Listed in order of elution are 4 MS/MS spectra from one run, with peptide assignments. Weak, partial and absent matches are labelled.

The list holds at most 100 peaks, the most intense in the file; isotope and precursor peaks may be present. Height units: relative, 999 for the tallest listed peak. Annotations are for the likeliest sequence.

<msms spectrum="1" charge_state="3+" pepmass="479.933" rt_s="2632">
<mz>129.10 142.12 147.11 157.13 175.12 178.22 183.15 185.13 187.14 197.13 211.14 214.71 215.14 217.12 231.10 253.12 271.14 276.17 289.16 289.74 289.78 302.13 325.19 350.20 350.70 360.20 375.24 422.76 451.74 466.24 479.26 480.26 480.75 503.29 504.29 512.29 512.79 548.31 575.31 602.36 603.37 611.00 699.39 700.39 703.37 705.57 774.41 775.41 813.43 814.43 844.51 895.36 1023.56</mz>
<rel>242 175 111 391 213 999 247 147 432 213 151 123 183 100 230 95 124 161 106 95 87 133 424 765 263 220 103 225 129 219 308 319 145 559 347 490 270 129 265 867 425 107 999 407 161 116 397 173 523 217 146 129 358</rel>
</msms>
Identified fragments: 175.12 y1, 289.16 y2, 360.20 y3, 699.39 y5, 350.20 y5^2, 813.43 y6, 1023.56 y8, 512.29 y8^2, 215.14 b2, 575.31 b10^2, 197.13 b2-18, 187.14 a2, 302.13 TEA internal, 325.19 PLN internal, 350.70 y5^2 isotope, 512.79 y8^2 isotope, 700.39 y5 isotope, 814.43 y6 isotope
Likeliest peptide: LTEAPLNPK[+114.0429]ANR (very high)

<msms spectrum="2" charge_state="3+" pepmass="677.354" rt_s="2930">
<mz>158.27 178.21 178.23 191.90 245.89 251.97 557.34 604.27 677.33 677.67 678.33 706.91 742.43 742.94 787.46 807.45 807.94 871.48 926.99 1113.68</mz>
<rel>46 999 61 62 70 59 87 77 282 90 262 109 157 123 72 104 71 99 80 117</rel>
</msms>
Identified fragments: 787.46 y6, 1113.68 y9, 557.34 y9^2, 706.91 y12^2, 742.43 y13^2, 871.48 y15^2, 926.99 y16-18^2, 742.94 y13^2 isotope
Likeliest peptide: SAEEEAADLPTKPTK[+114.0429]ISK as its M+1 isotope (moderate) or SAEEEAADLPTKPTKISK[+114.0429] as its M+1 isotope (very low) or SAEEEAADLPTK[+114.0429]PTKISK as its M+1 isotope (very low)
The doubt is over which residue is modified.

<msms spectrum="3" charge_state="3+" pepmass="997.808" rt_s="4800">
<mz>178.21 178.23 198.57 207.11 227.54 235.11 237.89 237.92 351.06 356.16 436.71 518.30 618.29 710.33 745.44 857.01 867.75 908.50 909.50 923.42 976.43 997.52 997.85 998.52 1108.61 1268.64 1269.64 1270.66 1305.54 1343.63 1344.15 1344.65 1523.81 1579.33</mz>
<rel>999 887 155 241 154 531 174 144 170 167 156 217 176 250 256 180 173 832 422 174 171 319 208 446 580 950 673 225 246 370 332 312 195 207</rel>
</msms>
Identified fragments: 518.30 y3, 908.50 y6, 1108.61 y8, 1268.64 y9, 1343.63 y23^2, 235.11 b2, 923.42 b9, 207.11 a2, 356.16 PSGN internal, 618.29 PSGNYV internal, 909.50 y6 isotope, 1269.64 y9 isotope, 1270.66 y9 2nd isotope
Likeliest peptide: AYAPSGNYVAC[+57.0215]GGLDNIC[+57.0215]SIYNLK[+114.0429]TR (high)

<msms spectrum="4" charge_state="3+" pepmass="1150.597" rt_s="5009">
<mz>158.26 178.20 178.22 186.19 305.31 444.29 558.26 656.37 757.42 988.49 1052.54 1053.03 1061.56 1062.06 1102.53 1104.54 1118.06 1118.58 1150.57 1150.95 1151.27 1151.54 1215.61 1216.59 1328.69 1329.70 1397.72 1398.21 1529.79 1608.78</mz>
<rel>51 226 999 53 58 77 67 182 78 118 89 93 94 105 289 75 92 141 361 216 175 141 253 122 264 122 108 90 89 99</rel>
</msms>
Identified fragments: 444.29 y4, 656.37 y6, 757.42 y7, 988.49 y9, 1102.53 y10, 1215.61 y11, 1328.69 y12, 1608.78 b13, 1061.56 b17^2, 1397.72 b23^2, 1052.54 b17-18^2, 1053.03 b17-18^2 isotope, 1062.06 b17^2 isotope, 1329.70 y12 isotope, 1398.21 b23^2 isotope
Likeliest peptide: ALTEELHQK[+114.0429]VSEEAK[+114.0429]SILLNC[+57.0215]ATPDAVVR (very low)

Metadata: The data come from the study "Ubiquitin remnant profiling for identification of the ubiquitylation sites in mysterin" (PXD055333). Sample organism: Homo sapiens. Sample details: strain: HEK293T; material: cells; genotype: mysterin RING finger mutant (H4014N) overexpression; extract: K-ε-GG ubiquitin remnant peptide enrichment. Digested with trypsin. Note that the data were acquired on Orbitrap Fusion Lumos with HCD fragmentation.